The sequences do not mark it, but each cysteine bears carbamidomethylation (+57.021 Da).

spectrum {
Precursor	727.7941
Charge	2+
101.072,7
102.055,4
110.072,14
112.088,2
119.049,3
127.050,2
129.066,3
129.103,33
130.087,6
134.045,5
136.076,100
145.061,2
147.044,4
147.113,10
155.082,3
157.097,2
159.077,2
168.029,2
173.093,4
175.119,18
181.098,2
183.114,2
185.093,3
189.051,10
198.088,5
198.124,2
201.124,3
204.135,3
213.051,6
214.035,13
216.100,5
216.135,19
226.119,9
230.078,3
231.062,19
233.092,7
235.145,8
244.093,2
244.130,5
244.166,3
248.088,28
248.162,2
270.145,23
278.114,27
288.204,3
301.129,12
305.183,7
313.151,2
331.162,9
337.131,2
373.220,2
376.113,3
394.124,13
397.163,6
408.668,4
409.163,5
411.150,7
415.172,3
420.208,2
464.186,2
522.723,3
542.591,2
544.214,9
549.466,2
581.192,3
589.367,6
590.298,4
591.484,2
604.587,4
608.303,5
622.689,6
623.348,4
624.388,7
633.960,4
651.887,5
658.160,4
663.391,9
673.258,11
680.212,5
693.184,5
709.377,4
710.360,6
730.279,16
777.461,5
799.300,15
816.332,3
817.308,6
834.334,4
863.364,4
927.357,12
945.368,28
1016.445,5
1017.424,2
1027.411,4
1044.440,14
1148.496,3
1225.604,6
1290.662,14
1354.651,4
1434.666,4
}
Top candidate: HYNEEGSQVYND
ID confidence: secure, 99%
Mods: none; Precursor mass error: -0.7 ppm; Bond coverage: 10 of 11; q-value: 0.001; Source protein: Protein polybromo-1 (PBRM1, Q86U86); Residues the ladder does not order: H1-Y2
Ions assigned: immonium Q = 101.072, immonium E = 102.055, immonium H = 110.072, int. GS-H2O = 127.050, y1 = 134.045, immonium Y = 136.076, int. GS = 145.061, int. SQ-H2O = 198.088, int. SQ = 216.100, y2-H2O = 230.078, y2-NH3 = 231.062, int. NE = 244.093, y2 = 248.088, int. YN = 278.114, b2 = 301.129, y3-NH3 = 394.124, b3-H2O = 397.163, b7++ = 409.163, y3 = 411.150, b3 = 415.172, b8-H2O++ = 464.186, b9++ = 522.723, b4 = 544.214, b5 = 673.258, b6 = 730.279, b7-H2O = 799.300, b7 = 817.308, b8-H2O = 927.357, b8 = 945.368, a9 = 1016.445, b9-NH3 = 1027.411, b9 = 1044.440

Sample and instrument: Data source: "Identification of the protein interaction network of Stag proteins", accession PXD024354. Sample from Homo sapiens. Conditions of this sample: strain: HCT116 RAD21-mAID-mClover OsTIR1; material: chromatin-bound protein immunoprecipitate. Cleaved with trypsin. Recorded on Q Exactive. The software merged each recognised isotope cluster into one peak at charge 1.